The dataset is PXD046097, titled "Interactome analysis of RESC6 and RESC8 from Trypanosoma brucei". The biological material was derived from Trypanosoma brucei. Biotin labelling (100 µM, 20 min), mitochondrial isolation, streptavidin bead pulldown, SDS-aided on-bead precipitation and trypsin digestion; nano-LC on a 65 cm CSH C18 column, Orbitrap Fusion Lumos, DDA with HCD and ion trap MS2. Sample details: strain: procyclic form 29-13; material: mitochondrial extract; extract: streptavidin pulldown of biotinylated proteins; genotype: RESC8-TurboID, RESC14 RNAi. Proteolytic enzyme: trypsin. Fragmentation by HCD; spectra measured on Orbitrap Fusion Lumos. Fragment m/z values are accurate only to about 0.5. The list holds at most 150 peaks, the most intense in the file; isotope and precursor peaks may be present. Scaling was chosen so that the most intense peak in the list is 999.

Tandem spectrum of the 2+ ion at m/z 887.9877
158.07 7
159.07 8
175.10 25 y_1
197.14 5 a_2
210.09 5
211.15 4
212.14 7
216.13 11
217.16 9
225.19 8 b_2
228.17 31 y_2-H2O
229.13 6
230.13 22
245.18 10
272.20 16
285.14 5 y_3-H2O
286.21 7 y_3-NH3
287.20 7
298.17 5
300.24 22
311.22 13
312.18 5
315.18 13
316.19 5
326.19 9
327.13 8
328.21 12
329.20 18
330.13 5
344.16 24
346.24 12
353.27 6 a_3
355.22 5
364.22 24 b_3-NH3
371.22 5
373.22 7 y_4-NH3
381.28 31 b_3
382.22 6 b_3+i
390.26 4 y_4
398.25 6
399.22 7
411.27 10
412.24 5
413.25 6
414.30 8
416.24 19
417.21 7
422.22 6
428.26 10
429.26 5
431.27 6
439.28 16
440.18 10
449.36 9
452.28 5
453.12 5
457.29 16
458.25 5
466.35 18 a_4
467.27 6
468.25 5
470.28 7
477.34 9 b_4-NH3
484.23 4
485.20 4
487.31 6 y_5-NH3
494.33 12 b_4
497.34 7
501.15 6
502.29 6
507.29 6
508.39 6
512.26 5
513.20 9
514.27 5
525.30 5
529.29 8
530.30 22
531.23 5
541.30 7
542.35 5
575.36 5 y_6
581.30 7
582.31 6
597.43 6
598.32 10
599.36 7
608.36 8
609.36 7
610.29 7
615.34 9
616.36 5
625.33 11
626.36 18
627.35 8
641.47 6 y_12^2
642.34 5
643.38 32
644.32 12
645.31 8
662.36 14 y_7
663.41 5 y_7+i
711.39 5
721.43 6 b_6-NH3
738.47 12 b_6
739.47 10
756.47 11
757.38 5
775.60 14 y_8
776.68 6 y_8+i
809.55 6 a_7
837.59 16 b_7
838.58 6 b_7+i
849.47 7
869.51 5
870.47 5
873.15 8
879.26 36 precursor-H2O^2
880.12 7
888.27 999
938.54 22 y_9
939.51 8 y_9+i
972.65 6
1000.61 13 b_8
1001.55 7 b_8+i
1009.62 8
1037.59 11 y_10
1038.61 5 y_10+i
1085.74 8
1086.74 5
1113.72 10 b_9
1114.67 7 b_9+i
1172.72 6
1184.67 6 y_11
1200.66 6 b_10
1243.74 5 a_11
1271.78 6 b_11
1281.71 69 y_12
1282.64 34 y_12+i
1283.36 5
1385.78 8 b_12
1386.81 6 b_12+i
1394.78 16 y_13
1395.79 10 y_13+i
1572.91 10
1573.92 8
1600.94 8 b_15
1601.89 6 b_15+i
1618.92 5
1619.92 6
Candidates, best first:
#1 (-17.03)-QLRIPFVYISANSGAR (high)
Chemical formula: C81H127N23O22; Share of listed intensity explained: 24%; Bond coverage: 12 of 15; From protein: Acetyl-CoA carboxylase, putative (Tb08.10K10.720, Q57YR7); Location: 1556-1571; Taxon: Trypanosoma brucei; Neutral mass: 1773.961 Da; Order not fixed by the main ion series: Q1-L2, S13-A15